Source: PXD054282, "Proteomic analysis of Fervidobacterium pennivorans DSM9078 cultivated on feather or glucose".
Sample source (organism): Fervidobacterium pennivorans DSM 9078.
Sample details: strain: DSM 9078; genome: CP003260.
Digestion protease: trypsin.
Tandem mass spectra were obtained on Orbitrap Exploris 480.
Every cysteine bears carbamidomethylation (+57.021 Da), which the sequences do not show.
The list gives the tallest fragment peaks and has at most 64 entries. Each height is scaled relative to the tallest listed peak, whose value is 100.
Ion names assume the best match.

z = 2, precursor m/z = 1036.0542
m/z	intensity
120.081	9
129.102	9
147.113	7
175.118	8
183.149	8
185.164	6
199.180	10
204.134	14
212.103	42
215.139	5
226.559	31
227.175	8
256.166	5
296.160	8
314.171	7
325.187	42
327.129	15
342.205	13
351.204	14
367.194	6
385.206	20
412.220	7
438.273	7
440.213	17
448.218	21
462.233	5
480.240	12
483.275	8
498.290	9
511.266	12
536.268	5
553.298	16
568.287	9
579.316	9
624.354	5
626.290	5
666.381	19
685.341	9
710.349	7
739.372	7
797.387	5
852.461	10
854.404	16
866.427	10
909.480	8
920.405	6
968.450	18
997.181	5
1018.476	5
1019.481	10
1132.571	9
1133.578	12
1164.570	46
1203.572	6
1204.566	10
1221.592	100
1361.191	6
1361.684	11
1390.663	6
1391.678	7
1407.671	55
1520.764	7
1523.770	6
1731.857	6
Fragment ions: 448.218 y4; 920.405 y8; 1019.481 y9 +V; 1132.571 y10 +I; 314.171 b3 +EIA; 385.206 b4 +A; 498.290 b5 +I; 296.160 b3-H2O; 367.194 b4-H2O; 852.461 b16-NH3^2; 215.139 a2; 120.081 imm F; 1133.578 y10 13C
Call: EIAAIVTQIIVDKNDPGFQ (prob. 80%)